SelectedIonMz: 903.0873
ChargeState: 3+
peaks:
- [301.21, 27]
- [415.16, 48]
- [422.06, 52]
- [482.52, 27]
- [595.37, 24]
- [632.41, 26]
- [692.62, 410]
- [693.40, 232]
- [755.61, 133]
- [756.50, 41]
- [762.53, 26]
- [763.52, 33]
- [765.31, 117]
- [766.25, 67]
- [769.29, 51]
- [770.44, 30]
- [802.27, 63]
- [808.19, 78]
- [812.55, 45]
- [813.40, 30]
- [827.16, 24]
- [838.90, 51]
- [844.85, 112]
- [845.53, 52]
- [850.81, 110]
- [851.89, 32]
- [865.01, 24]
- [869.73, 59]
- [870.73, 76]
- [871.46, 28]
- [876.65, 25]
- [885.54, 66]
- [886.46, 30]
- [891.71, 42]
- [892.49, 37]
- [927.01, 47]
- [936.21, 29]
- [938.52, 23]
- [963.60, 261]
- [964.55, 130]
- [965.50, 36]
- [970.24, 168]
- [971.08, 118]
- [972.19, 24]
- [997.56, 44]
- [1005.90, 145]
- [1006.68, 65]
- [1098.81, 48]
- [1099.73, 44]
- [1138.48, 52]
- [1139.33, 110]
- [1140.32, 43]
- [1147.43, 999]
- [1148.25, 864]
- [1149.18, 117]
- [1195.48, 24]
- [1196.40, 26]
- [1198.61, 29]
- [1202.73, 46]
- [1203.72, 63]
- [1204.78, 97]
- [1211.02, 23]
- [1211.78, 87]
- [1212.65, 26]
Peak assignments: y3 +PGK = 301.21, y14++ = 755.61, y15++ +N = 812.55, y19++ = 1005.90, y21++ +PW = 1147.43, y21+++ = 765.31, y23+++ +QQ = 850.81, b4 = 415.16, b7 +PWA = 769.29, b11 = 1198.61, y18++ or b9 = 970.24, b7 M+1 = 770.44
Candidate: SAQQPWASNNNPGC(cam)THTQVTVQPGK
Match confidence: highly likely
Mods: carbamidomethylation on C14; Molecular formula: C113H175N37O39S; Calculated monoisotopic mass: 2706.2569 Da; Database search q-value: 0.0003; Protein: Laccase (CHLRE_01g031500v5, A0A2K3E6T3); Organism: Chlamydomonas reinhardtii; Precursor neutral mass: 2706.240 Da

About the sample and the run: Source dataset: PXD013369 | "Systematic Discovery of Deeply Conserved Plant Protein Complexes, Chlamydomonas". Source species: Chlamydomonas reinhardtii. The sample: run type: fraction series; strain: UTEX 2337 (cell wall-less); material: whole cells; extract: nuclear extract (CelLytic PN kit); method: size exclusion fractionation (BioSep-SEC-s4000), Orbitrap Fusion; fraction: 34. Digestion: trypsin. Fragments were measured at unit resolution, so match them within 0.5 m/z.